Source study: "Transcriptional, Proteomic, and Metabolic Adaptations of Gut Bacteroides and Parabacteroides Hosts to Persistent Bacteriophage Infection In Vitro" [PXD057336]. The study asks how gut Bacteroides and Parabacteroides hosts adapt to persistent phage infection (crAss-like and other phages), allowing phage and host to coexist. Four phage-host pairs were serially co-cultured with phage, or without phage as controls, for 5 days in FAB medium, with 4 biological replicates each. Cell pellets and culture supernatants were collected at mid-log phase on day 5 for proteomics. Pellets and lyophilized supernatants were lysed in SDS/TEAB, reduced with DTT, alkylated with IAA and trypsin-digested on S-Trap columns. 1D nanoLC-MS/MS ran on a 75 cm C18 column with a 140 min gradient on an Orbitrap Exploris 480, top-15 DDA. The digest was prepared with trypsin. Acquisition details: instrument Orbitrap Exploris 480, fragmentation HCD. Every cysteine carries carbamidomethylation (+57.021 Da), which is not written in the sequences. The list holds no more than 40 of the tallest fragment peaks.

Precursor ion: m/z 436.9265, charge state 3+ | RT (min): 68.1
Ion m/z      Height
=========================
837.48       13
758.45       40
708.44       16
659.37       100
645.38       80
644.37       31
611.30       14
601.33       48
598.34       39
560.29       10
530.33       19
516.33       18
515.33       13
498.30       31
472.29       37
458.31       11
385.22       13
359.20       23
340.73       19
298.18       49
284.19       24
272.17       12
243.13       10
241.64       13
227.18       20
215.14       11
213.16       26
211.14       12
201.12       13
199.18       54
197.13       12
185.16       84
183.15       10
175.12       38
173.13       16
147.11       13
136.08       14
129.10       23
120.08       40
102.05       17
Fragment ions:
298.18 → b5++
601.33 → y5
598.34 → y10++
175.12 → y1
472.29 → y4
498.30 → b4
359.20 → y3
102.05 → imm E
708.44 → b6
385.22 → b3
837.48 → b7
201.12 → a2
272.17 → y2
Putative IDs:
* IDRLPIELSPR | 0.99
Mods: none | Chemical formula: C58H101N17O17 | Calculated mass: 1307.7561 Da | Precursor error: +1.2 ppm | Matched intensity: 32% | Measured neutral mass: 1307.758 Da